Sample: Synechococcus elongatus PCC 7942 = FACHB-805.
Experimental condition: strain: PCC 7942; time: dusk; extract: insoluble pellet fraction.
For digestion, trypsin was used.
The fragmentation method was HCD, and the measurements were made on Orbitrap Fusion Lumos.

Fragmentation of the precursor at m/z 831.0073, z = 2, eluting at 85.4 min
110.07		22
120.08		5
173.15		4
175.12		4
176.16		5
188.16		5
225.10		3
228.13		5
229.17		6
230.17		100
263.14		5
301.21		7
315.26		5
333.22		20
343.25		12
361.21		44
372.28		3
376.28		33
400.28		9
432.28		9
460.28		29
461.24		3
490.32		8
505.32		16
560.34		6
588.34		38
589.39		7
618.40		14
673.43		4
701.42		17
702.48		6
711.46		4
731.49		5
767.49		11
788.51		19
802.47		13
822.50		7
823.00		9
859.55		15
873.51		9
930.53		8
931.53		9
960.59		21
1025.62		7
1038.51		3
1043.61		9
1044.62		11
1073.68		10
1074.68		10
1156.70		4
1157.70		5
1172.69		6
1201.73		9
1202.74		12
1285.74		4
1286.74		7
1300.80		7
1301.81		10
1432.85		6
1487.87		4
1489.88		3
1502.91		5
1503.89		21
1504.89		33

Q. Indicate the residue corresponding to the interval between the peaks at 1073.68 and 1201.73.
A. Spacing 128.05 -> glutamine (Q), residue mass 128.06.

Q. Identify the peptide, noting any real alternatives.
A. [TMT6plex]-MVQLTAGLLEK[TMT6plex] [firm]

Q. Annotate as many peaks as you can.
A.
- 228.13: internal VQ
- 230.17: tag ion
- 333.22: a1
- 361.21: b1
- 376.28: y1
- 432.28: a2
- 460.28: b2
- 505.32: y2
- 560.34: a3
- 588.34: b3
- 618.40: y3
- 673.43: a4
- 701.42: b4
- 731.49: y4
- 788.51: y5
- 802.47: b5
- 859.55: y6
- 873.51: b6
- 930.53: b7
- 931.53: b7 M+1
- 960.59: y7
- 1043.61: b8
- 1044.62: b8 M+1
- 1073.68: y8
- 1074.68: y8 M+1
- 1156.70: b9
- 1157.70: b9 M+1
- 1201.73: y9
- 1202.74: y9 M+1
- 1285.74: b10
- 1300.80: y10
- 1301.81: y10 M+1

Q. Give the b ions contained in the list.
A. b1, b2, b3, b4, b5, b6, b7, b8, b9 and b10.